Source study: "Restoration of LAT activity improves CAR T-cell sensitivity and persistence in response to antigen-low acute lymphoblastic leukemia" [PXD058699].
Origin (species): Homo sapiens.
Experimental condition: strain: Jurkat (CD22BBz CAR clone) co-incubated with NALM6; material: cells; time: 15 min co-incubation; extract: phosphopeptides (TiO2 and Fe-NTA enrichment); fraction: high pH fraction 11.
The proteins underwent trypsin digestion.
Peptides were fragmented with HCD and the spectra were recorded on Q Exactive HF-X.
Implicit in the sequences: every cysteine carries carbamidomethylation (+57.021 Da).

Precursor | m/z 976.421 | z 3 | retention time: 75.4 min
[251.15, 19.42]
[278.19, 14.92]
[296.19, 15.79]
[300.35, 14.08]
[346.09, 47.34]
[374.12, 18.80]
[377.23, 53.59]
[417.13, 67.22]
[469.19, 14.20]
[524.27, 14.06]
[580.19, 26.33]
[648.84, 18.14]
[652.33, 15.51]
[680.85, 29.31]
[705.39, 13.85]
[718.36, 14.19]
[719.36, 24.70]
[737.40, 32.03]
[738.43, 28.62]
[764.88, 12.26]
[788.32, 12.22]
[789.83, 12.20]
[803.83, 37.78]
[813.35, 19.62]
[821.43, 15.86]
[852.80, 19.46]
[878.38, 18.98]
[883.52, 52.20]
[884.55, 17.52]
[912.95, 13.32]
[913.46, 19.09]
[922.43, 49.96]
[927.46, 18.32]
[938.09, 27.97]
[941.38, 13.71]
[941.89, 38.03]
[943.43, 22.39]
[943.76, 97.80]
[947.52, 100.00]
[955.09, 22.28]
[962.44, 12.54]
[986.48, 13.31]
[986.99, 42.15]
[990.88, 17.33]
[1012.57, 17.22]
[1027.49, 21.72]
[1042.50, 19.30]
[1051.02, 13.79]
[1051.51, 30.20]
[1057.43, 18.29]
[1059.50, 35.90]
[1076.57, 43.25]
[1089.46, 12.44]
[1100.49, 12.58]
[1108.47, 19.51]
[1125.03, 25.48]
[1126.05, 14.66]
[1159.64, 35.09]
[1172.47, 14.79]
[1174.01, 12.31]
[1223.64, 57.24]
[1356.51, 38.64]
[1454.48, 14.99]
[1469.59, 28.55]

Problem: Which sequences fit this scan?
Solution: DDDAYK(+4.03)TEDS(+79.97)DDIHFEPVVQM(+15.99)PEK(+4.03)
Confidence: high, 95%

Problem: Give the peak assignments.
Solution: 947.52 [y8], 943.76 [prec-H3PO4+++], 417.13 [b4], 1223.64 [y10], 377.23 [y3], 883.52 [y8-CH4SO], 346.09 [b3], 1076.57 [y9], 1356.51 [b12-H3PO4], 941.89 [b16-H3PO4++], 803.83 [b14-H3PO4++], 1059.50 [y18-H3PO4++], 737.40 [y12++], 680.85 [y11++], 1469.59 [b13-H3PO4], 580.19 [b5], 955.09 [prec-CH4SO+++], 813.35 [b7], 1108.47 [y18++], 251.15 [internal IH], 1057.43 [b9], 990.88 [b16++], 1012.57 [y9-CH4SO], 296.19 [internal YK(+4.03)], 652.33 [y5], 1454.48 [b12], 524.27 [y4], 705.39 [y12-CH4SO++], 1089.46 [b19-H3PO4++]

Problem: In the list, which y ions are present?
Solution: y3, y4, y5, y8, y9, y10, y11, y12 and y18.